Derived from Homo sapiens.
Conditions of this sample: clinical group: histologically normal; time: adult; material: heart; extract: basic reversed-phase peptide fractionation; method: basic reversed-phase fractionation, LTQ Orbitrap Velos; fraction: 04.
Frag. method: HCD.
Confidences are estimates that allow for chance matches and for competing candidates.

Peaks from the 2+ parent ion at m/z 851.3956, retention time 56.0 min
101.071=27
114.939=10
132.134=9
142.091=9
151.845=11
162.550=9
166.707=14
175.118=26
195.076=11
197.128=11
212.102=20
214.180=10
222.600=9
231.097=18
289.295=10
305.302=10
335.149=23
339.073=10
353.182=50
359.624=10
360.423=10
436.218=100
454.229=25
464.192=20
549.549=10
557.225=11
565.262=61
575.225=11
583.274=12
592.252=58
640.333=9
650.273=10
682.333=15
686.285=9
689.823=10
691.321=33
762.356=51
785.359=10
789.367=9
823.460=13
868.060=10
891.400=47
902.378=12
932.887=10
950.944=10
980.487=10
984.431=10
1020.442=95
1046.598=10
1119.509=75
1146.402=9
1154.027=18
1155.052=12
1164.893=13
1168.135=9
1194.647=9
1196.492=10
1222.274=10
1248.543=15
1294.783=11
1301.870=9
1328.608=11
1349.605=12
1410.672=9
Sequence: (pyro)-QLQTEVEEAVQEC(cam)R (prob. 99%)
Mods: cyclisation to pyroglutamate on the N-terminus and carbamidomethylation on C13
Formula: C69H112N20O28S
Calculated mass: 1700.7676 Da
Precursor error: +5.3 ppm
Explained intensity: 63%
Protein: Myosin-7 (MYH7, P12883)
Position in protein: 1736-1749
Species: Homo sapiens
Measured neutral mass: 1700.777 Da
Stretches of unproven order: Q1-Q3
Peak assignments:
101.071 imm. Q
175.118 y(1)
197.128 a(2)
231.097 int. TE
335.149 y(2)
353.182 b(3)
436.218 b(4)-H2O
454.229 b(4)
464.192 y(3)
565.262 b(5)-H2O
575.225 y(4)-NH3
583.274 b(5)
592.252 y(4)
682.333 b(6)
691.321 y(5)
762.356 y(6)
891.400 y(7)
1020.442 y(8)
1119.509 y(9)
1248.543 y(10)
1349.605 y(11)